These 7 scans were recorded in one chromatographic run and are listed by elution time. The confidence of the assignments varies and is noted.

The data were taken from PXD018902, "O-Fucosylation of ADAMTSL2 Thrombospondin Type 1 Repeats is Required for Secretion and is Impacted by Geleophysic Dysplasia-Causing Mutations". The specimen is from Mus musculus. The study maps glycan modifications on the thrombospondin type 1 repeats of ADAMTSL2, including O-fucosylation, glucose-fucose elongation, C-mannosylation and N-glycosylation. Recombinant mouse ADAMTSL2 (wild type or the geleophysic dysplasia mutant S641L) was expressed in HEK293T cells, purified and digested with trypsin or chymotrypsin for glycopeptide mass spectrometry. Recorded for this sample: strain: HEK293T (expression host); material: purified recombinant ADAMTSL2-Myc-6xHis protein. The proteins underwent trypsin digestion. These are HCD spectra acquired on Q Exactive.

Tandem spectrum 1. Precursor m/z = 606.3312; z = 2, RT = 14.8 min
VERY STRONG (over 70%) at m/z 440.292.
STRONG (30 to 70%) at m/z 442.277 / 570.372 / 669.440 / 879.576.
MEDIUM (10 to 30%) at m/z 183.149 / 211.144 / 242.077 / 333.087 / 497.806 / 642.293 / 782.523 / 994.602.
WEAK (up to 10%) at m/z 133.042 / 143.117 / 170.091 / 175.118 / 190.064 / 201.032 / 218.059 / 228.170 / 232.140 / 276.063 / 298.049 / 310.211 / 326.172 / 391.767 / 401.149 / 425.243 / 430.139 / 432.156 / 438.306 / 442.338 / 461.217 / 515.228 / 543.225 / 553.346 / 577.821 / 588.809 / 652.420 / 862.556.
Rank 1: no confident match

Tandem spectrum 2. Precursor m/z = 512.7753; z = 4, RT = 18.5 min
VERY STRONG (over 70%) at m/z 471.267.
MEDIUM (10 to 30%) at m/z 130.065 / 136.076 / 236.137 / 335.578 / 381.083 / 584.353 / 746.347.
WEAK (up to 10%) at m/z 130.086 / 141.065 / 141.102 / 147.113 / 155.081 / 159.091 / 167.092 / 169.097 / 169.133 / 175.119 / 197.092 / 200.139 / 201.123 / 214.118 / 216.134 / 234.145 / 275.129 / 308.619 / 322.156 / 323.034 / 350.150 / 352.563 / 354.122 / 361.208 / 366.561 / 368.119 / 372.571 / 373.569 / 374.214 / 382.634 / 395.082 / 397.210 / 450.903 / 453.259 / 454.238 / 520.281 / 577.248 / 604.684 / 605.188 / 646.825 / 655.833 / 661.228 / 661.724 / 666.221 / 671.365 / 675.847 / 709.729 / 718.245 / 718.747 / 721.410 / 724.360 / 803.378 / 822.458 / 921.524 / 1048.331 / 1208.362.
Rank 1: (carb)-KGNNHLGYSLVTHIPAGAR (0.35)
Labelled peaks: 471.267: y5; 236.137: y5^2; 136.076: imm. Y; 584.353: y6; 822.458: y8; 454.238: y5-17; 577.248: b5-17; 169.097: int(PA); 374.214: y4; 175.119: y1; 721.410: y7; 671.365: y13^2; 361.208: y7^2; 201.123: int(SL); 655.833: b12-17^2; 724.360: b13-17^2; 141.102: int(PA-28); 921.524: y9

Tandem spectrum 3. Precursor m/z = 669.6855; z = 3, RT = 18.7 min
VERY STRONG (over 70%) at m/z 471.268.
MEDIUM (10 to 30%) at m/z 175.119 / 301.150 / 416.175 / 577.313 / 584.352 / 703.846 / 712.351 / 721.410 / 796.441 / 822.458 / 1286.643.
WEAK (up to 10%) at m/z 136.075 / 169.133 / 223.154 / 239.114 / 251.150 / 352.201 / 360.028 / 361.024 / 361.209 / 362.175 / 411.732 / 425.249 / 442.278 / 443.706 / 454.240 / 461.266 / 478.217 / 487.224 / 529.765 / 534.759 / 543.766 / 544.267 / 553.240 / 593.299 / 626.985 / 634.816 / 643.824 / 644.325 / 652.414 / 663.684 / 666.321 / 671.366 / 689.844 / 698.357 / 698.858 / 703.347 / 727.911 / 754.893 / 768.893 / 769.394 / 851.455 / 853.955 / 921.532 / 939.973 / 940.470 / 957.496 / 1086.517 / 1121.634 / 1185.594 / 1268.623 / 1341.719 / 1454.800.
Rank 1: KGN(deam)N(deam)HLGYSLVTHIPAGAR (0.98)
Modified residues: deamidation on N3 and deamidation on N4
Labelled peaks: 471.268: y5; 822.458: y8; 584.352: y6; 721.410: y7; 712.351: b13^2; 301.150: b3; 175.119: y1; 416.175: b4; 796.441: y15^2; 1286.643: b12; 703.846: b13-17^2; 921.532: y9; 769.394: b14^2 13C; 487.224: b9^2; 703.347: b13-18^2; 1268.623: b12-18; 478.217: b9-18^2; 251.150: int(HL); 1185.594: b11; 663.684: p-18^3; 534.759: b10-18^2; 223.154: int(HL-28); 671.366: y13^2; 361.209: y7^2; 411.732: y8^2; 768.893: b14^2; 1341.719: y13; 1121.634: y11; 634.816: b12-18^2; 853.955: y16^2; 644.325: b12^2 13C; 136.075: imm. Y; 940.470: y18^2 13C; 553.240: b5; 454.240: y5-17; 643.824: b12^2; 443.706: b8^2; 727.911: y14^2; 666.321: b6; 1086.517: b10; 543.766: b10^2; 626.985: y18^3; 939.973: y18^2; 593.299: b11^2; 1454.800: y14; 461.266: y9^2; 362.175: b7^2; 239.114: int(TH)

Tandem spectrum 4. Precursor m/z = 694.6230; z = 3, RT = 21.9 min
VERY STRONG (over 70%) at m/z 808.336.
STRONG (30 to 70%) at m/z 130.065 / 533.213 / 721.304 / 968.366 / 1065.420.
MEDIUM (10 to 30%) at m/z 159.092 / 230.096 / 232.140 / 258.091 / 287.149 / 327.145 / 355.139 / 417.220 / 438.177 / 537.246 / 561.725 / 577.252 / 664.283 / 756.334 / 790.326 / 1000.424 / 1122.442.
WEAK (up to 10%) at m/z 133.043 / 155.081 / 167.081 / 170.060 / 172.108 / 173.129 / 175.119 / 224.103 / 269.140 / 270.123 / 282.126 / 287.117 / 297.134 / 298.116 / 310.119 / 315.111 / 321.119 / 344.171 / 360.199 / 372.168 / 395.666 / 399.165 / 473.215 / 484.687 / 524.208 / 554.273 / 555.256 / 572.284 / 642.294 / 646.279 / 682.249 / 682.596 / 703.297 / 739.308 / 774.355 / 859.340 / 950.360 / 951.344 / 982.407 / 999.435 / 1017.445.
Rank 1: (cam)-QWTVSDWGPC(cam)SGSC(cam)GQGR (0.55)
Labelled peaks: 808.336: y8; 721.304: y7; 533.213: y10^2; 968.366: y9; 1065.420: y10; 664.283: y6; 417.220: y4; 159.092: imm. W; 577.252: y5; 1122.442: y11; 258.091: int(PC(cam)); 232.140: y2; 1000.424: b8-17; 230.096: int(PC(cam)-28); 561.725: y11^2; 756.334: b6-18; 355.139: b2-17; 790.326: y8-18; 999.435: b8-18; 555.256: b4-17; 1017.445: b8; 315.111: int(GPC(cam)); 524.208: y10-18^2; 554.273: b4-18; 175.119: y1; 133.043: imm. C(cam); 372.168: b2; 344.171: a2; 155.081: int(GP); 484.687: y9^2; 360.199: y3; 951.344: y9-17; 473.215: b3; 395.666: y8-18^2; 572.284: b4; 642.294: b5-17; 703.297: y7-18; 950.360: y9-18

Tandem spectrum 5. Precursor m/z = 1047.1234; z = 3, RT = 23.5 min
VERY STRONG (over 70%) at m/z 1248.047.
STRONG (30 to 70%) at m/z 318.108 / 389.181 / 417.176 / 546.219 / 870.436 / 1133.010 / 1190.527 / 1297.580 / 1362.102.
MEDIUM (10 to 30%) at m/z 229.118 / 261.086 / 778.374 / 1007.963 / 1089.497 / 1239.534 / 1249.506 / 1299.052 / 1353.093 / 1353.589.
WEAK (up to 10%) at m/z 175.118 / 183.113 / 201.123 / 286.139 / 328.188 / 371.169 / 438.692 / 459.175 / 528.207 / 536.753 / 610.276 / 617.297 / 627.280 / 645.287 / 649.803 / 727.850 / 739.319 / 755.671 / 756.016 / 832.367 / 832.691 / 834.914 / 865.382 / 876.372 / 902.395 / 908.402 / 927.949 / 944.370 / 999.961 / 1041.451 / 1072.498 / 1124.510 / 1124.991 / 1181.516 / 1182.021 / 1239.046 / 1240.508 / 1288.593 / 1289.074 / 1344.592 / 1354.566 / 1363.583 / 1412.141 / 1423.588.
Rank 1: YD(-h2o)GVEVDDSYC(cam)DALTRPEPVHEFC(cam)AGR (0.85)
Modified residues: dehydration on D2, carbamidomethylation on C11 and carbamidomethylation on C24
Labelled peaks: 1248.047: y21^2; 417.176: b4; 389.181: a4; 1297.580: y22^2; 546.219: b5; 1190.527: y20^2; 1133.010: y19^2; 318.108: b3; 1362.102: y23^2; 870.436: y15^2; 1353.589: y23-17^2; 1007.963: y17^2; 1089.497: y18^2; 1239.534: y21-17^2; 229.118: int(VE); 778.374: y13^2; 1353.093: y23-18^2; 261.086: b2; 927.949: y16^2; 645.287: b6; 834.914: y14^2; 1072.498: y9; 610.276: y5; 727.850: y12^2; 739.319: y6; 1182.021: y20-17^2; 528.207: b5-18; 201.123: int(VE-28); 438.692: y7^2; 1041.451: p-17^3; 536.753: y9^2; 876.372: y7; 286.139: int(GVE); 649.803: y11^2; 627.280: b6-18; 328.188: int(VEV); 617.297: a6; 944.370: b9-18; 1181.516: y20-18^2; 175.118: y1

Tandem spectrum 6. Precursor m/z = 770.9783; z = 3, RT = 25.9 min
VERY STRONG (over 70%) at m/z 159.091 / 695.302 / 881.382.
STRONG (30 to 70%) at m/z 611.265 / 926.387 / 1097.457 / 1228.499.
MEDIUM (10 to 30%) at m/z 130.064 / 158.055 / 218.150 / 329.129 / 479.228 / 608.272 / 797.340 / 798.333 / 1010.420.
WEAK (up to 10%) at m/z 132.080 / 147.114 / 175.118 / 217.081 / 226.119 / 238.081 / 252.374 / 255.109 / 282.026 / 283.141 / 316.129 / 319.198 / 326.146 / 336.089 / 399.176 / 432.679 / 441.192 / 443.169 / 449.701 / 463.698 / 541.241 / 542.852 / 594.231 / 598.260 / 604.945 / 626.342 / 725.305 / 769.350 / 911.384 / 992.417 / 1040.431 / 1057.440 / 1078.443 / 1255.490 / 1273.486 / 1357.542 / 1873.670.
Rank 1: (carb)-NPAC(cam)GPQWEMSEWSEC(cam)TAK (0.85)
Modified residues: carbamylation on the N-terminus, carbamidomethylation on C4 and carbamidomethylation on C16; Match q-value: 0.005
Labelled peaks: 695.302: y6; 881.382: y7; 159.091: imm. W; 1097.457: y9; 611.265: int(PAC(cam)GPQ); 1228.499: y10; 479.228: y4; 158.055: b1; 608.272: y5; 218.150: y2; 329.129: int(PAC(cam)); 1010.420: y8; 319.198: y3; 443.169: int(C(cam)GPQ); 1357.542: y11; 255.109: b2; 326.146: b3; 432.679: y7-17^2; 316.129: int(WE); 441.192: y7^2; 992.417: y8-18; 541.241: int(PQWE); 238.081: b2-17; 226.119: int(PQ); 283.141: int(GPQ); 217.081: int(SE); 147.114: y1

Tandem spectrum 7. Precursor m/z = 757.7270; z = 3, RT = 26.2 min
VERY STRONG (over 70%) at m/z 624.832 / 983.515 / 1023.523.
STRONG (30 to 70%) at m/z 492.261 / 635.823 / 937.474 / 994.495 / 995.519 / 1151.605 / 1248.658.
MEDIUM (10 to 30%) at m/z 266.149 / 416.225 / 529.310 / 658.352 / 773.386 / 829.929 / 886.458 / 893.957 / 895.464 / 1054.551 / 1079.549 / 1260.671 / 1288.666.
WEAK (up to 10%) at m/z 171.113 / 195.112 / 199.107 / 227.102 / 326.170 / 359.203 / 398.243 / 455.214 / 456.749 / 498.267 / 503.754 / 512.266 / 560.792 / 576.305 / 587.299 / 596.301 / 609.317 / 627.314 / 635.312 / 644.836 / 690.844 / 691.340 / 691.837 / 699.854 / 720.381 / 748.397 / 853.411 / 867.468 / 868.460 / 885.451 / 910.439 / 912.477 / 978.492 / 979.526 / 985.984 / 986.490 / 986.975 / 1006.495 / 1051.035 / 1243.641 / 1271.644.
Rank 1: none found